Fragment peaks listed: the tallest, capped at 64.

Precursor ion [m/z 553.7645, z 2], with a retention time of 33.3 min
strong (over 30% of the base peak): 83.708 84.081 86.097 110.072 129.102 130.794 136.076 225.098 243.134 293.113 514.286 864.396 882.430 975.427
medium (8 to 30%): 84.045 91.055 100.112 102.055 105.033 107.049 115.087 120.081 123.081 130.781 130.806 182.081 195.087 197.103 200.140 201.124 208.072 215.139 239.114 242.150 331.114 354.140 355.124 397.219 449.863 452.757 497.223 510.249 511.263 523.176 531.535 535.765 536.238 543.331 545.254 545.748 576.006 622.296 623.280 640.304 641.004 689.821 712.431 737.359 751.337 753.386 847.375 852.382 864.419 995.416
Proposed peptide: SHELENHQI, 0.99
Modifications: none
Calculated mass: 1105.5152 Da
Precursor mass error: -0.7 ppm
Share of listed intensity explained: 40%
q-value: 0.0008
Organism: Homo sapiens
Observed mass: 1105.514 Da
Residues the ladder does not order: none
Annotation:
Imm-E-H2O	84.045
Imm-L/I	86.097
Imm-E	102.055
Imm-H	110.072
a2	197.103
b2	225.098
y2-H2O	242.150
y2-NH3	243.134
b3	354.140
y3	397.219
y8++	510.249
y4	511.263
parent-NH3++	545.254
y5-H2O	622.296
y5-NH3	623.280
y5	640.304
y6	753.386
b7	847.375
y7-H2O	864.419
y7	882.430
b8	975.427

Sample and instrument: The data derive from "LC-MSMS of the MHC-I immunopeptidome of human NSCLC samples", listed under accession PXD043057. Material from Homo sapiens was analysed. The sample: material: lung tumor tissue; clinical group: non-small cell lung carcinoma; extract: MHC class I immunoprecipitation (W6/32), eluted peptides. Keep in mind that nobody digested this sample with a protease before measuring it. Recorded on orbitrap.